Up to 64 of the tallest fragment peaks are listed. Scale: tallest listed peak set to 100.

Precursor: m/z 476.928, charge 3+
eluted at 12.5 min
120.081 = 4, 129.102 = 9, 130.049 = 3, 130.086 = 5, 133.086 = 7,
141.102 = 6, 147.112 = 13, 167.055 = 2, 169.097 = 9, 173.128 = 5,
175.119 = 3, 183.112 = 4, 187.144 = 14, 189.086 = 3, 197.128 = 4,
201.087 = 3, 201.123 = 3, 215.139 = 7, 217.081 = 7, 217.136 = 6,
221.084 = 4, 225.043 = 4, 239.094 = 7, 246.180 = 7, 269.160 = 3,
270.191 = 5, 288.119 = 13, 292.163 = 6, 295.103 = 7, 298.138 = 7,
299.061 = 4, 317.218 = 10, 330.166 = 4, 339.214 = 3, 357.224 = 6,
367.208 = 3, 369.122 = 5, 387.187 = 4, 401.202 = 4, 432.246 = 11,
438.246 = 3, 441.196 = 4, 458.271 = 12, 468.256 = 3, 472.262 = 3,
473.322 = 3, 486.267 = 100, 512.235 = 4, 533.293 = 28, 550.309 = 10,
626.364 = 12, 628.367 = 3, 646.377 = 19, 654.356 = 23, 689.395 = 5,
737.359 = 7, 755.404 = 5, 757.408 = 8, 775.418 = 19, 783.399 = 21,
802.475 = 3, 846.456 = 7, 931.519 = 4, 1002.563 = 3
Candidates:
1. RLSEPAELTDAVK, 0.99
Modified residues: none
Chemical formula: C61H105N17O22
Calculated monoisotopic mass: 1427.7620 Da
Cleavages seen: 11 of 12
Source protein: Prostate-specific antigen (KLK3, P07288)
Protein positions: 125-137
Organism: Homo sapiens
Order not fixed by the main ion series: R1-L2
Fragment ions:
mz,ion
486.267,b4
533.293,y5
654.356,b6
783.399,b7
646.377,y6
775.418,y7
187.144,int. LT-28
288.119,int. TDA
147.112,y1
626.364,a6
458.271,a4
432.246,y4
317.218,y3
169.097,int. PA
129.102,y1-18
757.408,y7-18
246.180,y2
215.139,int. LT
298.138,int. EPA
217.081,int. SE
846.456,y8
141.102,int. PA-28
292.163,b5^2+
357.224,b3
130.086,y1-17
270.191,b2
755.404,a7
173.128,int. LS-28
197.128,int. LT-18
387.187,int. TDAV
330.166,int. LSE
183.112,int. LS-18
401.202,int. LTDA
472.262,y9^2+
201.087,int. AE
201.123,int. LS
628.367,y6-18
468.256,b4-18
189.086,int. SE-28
339.214,b3-18

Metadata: Sample: Homo sapiens. Fragmentation was done with HCD.